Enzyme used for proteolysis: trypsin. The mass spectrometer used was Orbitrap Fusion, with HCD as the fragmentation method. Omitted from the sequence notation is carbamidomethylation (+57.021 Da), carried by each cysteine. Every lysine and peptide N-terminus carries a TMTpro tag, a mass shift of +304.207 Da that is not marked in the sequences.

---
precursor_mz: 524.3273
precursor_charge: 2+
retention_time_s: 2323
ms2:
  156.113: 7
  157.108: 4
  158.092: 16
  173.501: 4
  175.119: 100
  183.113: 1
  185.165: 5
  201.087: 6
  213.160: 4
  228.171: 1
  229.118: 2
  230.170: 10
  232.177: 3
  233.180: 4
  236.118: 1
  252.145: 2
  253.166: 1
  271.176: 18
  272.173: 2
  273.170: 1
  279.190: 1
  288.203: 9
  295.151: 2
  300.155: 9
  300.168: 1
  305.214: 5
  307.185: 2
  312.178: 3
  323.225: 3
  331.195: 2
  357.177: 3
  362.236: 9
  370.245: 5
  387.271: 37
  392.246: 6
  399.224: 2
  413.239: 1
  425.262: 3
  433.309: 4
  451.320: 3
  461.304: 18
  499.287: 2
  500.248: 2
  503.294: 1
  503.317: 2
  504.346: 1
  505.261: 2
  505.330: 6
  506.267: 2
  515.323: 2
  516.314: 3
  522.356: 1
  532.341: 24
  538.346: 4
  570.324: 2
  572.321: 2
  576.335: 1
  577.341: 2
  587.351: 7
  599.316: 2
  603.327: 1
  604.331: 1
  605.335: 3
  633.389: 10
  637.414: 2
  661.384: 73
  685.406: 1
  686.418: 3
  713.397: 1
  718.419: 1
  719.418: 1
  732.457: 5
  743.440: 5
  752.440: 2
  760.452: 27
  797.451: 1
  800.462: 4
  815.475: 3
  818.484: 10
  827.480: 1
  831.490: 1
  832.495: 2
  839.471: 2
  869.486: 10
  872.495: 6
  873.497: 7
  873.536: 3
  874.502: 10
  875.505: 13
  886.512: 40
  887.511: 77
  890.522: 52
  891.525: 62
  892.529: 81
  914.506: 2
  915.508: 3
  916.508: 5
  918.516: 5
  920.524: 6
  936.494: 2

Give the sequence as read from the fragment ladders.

The neutral mass is 1046.640 Da for the 2+ precursor at m/z 524.3273.

y series, read from the C-terminus, beginning at water plus a proton (19.018):
y1 175.119: +156.101 = R
y2 288.203: +113.084 = L/I
y3 387.271: +99.068 = V
y4 516.314: +129.043 = E
y5 587.351: +71.037 = A
y6 686.418: +99.067 = V
MH+ exceeds the last y ion by 361.23, corresponding to G with the terminal +304.21

Series: b; read from: N-terminus; start: a proton (1.007):
b1 362.236: +361.229 = G with the terminal +304.21
b2 461.304: +99.068 = V
b3 532.341: +71.037 = A
b4 661.384: +129.043 = E
b5 760.452: +99.068 = V
b6 873.536: +113.084 = L/I
Last b ion to MH+ minus water: 156.10 = R

Sequence matched: GVAEVLR (theoretical mass 1046.641 Da). The ladders do not distinguish L from I.

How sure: 0.98
Ions assigned:
y1	175.119
b4	661.384
y3	387.271
b5	760.452
b3	532.341
b2	461.304
y2-17	271.176
y1-17	158.092
a4	633.389
internal VAE	300.155
b1	362.236
y2	288.203
y5	587.351
a5	732.457
y3-17	370.245
tag ion	305.214
y1-18	157.108
a2	433.309
y6	686.418
b6	873.536
y4	516.314
internal VAEV	399.224
y4-17	499.287
y5-17	570.324
precursor-18^2	515.323
internal AEVL	413.239
a3	504.346